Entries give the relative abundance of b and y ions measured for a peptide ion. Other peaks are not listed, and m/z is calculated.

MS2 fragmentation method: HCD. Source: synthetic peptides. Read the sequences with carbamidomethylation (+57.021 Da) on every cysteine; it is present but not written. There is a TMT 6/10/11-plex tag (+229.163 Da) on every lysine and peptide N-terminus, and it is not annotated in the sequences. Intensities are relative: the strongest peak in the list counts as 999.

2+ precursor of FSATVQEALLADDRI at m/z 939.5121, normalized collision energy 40
288.20 839 y2
377.24 410 b1
403.23 999 y3
464.27 380 b2
535.31 380 b3
636.36 490 b4
702.38 80 y6
735.42 320 b5
815.46 80 y7
863.48 200 b6
886.50 210 y8
992.53 250 b7
1015.54 70 y9
1063.56 280 b8
1143.60 100 y10
1176.65 70 b9
1242.67 80 y11
1501.79 70 y14

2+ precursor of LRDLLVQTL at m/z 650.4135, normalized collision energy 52
132.10 631 y1
233.15 263 y2
343.25 631 b1
364.24 684 b4(2+)
420.78 316 b5(2+)
470.31 105 b6(2+)
499.36 263 b2
614.38 999 b3
686.44 53 y6
727.47 473 b4
840.55 316 b5
939.62 53 b6

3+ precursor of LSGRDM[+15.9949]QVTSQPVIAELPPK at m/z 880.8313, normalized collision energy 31
285.69 156 y3(2+)
376.28 250 y1
473.33 156 y2
570.38 999 y3
683.47 156 y4
724.87 219 b11(2+)
773.40 31 b12(2+)
812.51 94 y5
822.93 250 b13(2+)
879.47 156 b14(2+)
883.55 187 y6
914.99 125 b15(2+)
979.51 375 b16(2+)
996.63 94 y7
1036.06 187 b17(2+)
1192.75 62 y9
1448.74 62 b11